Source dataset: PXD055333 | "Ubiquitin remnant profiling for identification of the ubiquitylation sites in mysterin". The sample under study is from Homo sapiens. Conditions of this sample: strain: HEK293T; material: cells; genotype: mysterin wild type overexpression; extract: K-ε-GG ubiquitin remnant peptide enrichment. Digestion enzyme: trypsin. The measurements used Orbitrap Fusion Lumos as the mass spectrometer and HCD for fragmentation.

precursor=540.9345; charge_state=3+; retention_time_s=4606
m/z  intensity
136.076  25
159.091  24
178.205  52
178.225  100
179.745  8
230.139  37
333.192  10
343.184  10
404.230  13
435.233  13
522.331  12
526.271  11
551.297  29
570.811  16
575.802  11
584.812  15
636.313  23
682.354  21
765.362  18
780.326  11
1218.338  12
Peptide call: YK[GG]LYQEMFAWK (high)
Modified residues: a diglycine remnant of ubiquitin on K2
Calculated monoisotopic mass: 1619.7806 Da
Precursor mass error: +0.6 ppm
Share of listed intensity explained: 26%
Backbone bonds with an ion: 4 of 10
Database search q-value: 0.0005
Protein match: Cytoplasmic dynein 1 heavy chain 1 (DYNC1H1, Q14204)
Location: 980-990
Neutral mass: 1619.782 Da
Ions assigned:
- imm(Y), 136.076
- imm(W), 159.091
- y2, 333.192
- y3, 404.230
- y4, 551.297
- b4, 682.354